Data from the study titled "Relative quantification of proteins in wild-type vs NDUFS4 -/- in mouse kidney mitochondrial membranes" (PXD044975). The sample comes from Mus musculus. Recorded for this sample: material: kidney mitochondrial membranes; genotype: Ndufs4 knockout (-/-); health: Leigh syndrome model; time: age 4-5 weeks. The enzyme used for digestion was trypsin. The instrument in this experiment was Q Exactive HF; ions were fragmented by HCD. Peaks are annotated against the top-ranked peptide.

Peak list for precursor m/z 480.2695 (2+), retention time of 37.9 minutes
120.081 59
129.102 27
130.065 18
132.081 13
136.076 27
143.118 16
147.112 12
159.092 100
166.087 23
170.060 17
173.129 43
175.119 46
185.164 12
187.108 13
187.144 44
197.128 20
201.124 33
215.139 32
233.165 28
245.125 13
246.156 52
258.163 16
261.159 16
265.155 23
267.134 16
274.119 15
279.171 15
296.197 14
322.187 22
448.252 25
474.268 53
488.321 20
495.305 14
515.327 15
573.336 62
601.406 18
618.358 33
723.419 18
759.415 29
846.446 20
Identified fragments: y1 +R (175.12) | y2 +A (246.16) | y4 +VE (474.27) | y5 +V (573.34) | y6 +W (759.42) | y7 +S (846.45) | b2 +LS (201.12) | a2 (173.13) | int SW (274.12) | W immonium (159.09)
Peptide matches:
  LSWVVEAR	0.99
Backbone bonds with an ion: 6 of 7
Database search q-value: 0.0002
Protein's organism: Mus musculus
Precursor neutral mass: 958.524 Da